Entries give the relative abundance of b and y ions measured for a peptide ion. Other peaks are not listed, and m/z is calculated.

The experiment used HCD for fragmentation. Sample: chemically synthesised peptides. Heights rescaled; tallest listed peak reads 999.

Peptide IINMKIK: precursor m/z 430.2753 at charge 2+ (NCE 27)
<peaks>
147.113 <50> [y1]
227.175 <180> [b2]
260.197 <30> [y2]
317.191 <20> [y5(2+)]
341.218 <40> [b3]
373.733 <100> [y6(2+)]
388.292 <70> [y3]
519.332 <90> [y4]
600.354 <50> [b5]
633.375 <999> [y5]
713.438 <20> [b6]
746.459 <340> [y6]
</peaks>

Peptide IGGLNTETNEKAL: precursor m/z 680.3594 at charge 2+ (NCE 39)
<peaks>
132.102 <110> [y1]
171.113 <430> [b2]
203.139 <90> [y2]
228.134 <999> [b3]
331.234 <250> [y3]
341.218 <30> [b4]
460.277 <70> [y4]
556.309 <20> [b6]
574.320 <60> [y5]
675.367 <120> [y6]
786.399 <40> [b8]
804.410 <50> [y7]
905.457 <60> [y8]
1019.500 <50> [y9]
1228.617 <20> [b12]
1246.627 <50> [y12]
</peaks>

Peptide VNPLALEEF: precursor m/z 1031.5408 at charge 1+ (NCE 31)
<peaks>
166.086 <180> [y1]
214.119 <939> [b2]
295.129 <110> [y2]
311.171 <629> [b3]
424.171 <60> [y3]
424.255 <699> [b4]
495.293 <999> [b5]
537.255 <70> [y4]
608.377 <500> [b6]
737.419 <240> [b7]
818.429 <629> [y7]
866.462 <100> [b8]
</peaks>

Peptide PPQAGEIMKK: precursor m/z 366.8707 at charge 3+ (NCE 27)
<peaks>
147.113 <400> [y1]
195.113 <40> [b2]
203.628 <30> [y3(2+)]
260.170 <270> [y4(2+)]
275.208 <290> [y2]
323.171 <390> [b3]
394.208 <300> [b4]
406.248 <769> [y3]
451.230 <440> [b5]
476.750 <40> [b9(2+)]
501.276 <859> [y9(2+)]
519.332 <390> [y4]
580.273 <999> [b6]
648.375 <50> [y5]
693.357 <110> [b7]
705.396 <150> [y6]
776.433 <290> [y7]
904.492 <40> [y8]
</peaks>

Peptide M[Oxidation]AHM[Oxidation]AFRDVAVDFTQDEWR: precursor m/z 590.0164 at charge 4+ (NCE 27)
<peaks>
175.119 <50> [y1]
356.139 <20> [b3]
361.198 <120> [y2]
367.167 <40> [y5(2+)]
417.691 <50> [y6(2+)]
459.541 <10> [b12(3+)]
490.241 <130> [y3]
496.707 <30> [b8(2+)]
542.246 <60> [b14(3+)]
546.242 <90> [b9(2+)]
581.760 <390> [b10(2+)]
605.268 <360> [y4]
631.294 <170> [b11(2+)]
688.808 <999> [b12(2+)]
733.326 <390> [y5]
762.342 <160> [b13(2+)]
812.866 <40> [b14(2+)]
834.374 <130> [y6]
</peaks>

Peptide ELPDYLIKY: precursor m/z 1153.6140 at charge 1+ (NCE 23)
<peaks>
310.176 <50> [y2]
423.260 <90> [y3]
536.344 <90> [y4]
618.277 <150> [b5]
699.408 <240> [y5]
731.361 <859> [b6]
844.445 <999> [b7]
911.487 <430> [y7]
972.540 <220> [b8]
1024.571 <70> [y8]
</peaks>

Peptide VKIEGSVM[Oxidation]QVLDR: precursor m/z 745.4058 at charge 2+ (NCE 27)
<peaks>
175.119 <266> [y1]
228.171 <599> [b2]
290.146 <67> [y2]
341.255 <266> [b3]
403.230 <133> [y3]
470.297 <200> [b4]
631.824 <133> [y11(2+)]
695.872 <400> [y12(2+)]
713.419 <999> [b7]
777.392 <133> [y6]
876.461 <333> [y7]
963.493 <67> [y8]
1020.514 <533> [y9]
1149.557 <599> [y10]
1262.641 <666> [y11]
</peaks>

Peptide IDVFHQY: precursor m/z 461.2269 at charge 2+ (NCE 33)
<peaks>
182.081 <170> [y1]
229.118 <549> [b2]
310.140 <240> [y2]
447.199 <839> [y3]
594.267 <370> [y4]
693.336 <480> [y5]
808.362 <999> [y6]
</peaks>

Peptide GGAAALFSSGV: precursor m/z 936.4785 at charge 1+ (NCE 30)
<peaks>
175.108 <40> [y2]
186.087 <80> [b3]
257.124 <320> [b4]
262.140 <120> [y3]
328.162 <999> [b5]
349.172 <160> [y4]
441.246 <629> [b6]
496.240 <210> [y5]
588.314 <240> [b7]
609.324 <110> [y6]
675.346 <80> [b8]
819.400 <50> [b10]
</peaks>

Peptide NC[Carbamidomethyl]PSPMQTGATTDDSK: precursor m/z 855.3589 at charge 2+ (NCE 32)
<peaks>
147.113 <110> [y1]
234.145 <330> [y2]
275.081 <899> [b2]
349.172 <160> [y3]
372.134 <120> [b3]
459.166 <60> [b4]
464.199 <210> [y4]
565.246 <160> [y5]
626.280 <619> [y12(2+)]
666.294 <290> [y6]
669.796 <120> [y13(2+)]
718.322 <370> [y14(2+)]
737.331 <120> [y7]
794.353 <470> [y8]
798.337 <50> [y15(2+)]
895.400 <539> [y9]
1023.459 <250> [y10]
1154.499 <160> [y11]
1251.552 <999> [y12]
1338.584 <180> [y13]
1435.637 <719> [y14]
</peaks>

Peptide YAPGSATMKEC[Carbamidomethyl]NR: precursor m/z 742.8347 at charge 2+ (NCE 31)
<peaks>
175.119 <10> [y1]
235.108 <20> [b2]
449.193 <20> [y3]
548.747 <30> [y9(2+)]
577.258 <40> [y10(2+)]
578.235 <40> [y4]
625.784 <999> [y11(2+)]
661.303 <70> [y12(2+)]
706.330 <50> [y5]
837.371 <40> [y6]
938.418 <60> [y7]
1009.455 <30> [y8]
1096.487 <20> [y9]
1153.509 <40> [y10]
1250.562 <70> [y11]
</peaks>

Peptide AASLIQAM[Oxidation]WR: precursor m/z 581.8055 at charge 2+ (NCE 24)
<peaks>
143.081 <90> [b2]
175.119 <50> [y1]
230.114 <190> [b3]
343.198 <340> [b4]
354.168 <20> [y5(2+)]
361.198 <110> [y2]
410.710 <160> [y6(2+)]
456.282 <190> [b5]
467.252 <70> [y7(2+)]
508.234 <140> [y3]
510.768 <190> [y8(2+)]
546.287 <30> [y9(2+)]
579.271 <410> [y4]
584.340 <50> [b6]
655.377 <30> [b7]
707.329 <999> [y5]
802.413 <20> [b8]
820.413 <609> [y6]
933.497 <80> [y7]
1020.530 <120> [y8]
</peaks>

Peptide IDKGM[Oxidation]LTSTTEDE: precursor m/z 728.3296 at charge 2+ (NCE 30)
<peaks>
148.060 <473> [y1]
229.118 <79> [b2]
263.087 <999> [y2]
392.130 <79> [y3]
493.178 <79> [y4]
561.270 <184> [b5]
594.225 <53> [y5]
654.803 <79> [b12(2+)]
674.354 <158> [b6]
681.257 <53> [y6]
775.402 <210> [b7]
862.434 <53> [b8]
895.389 <26> [y8]
1064.529 <53> [b10]
1227.541 <26> [y11]
</peaks>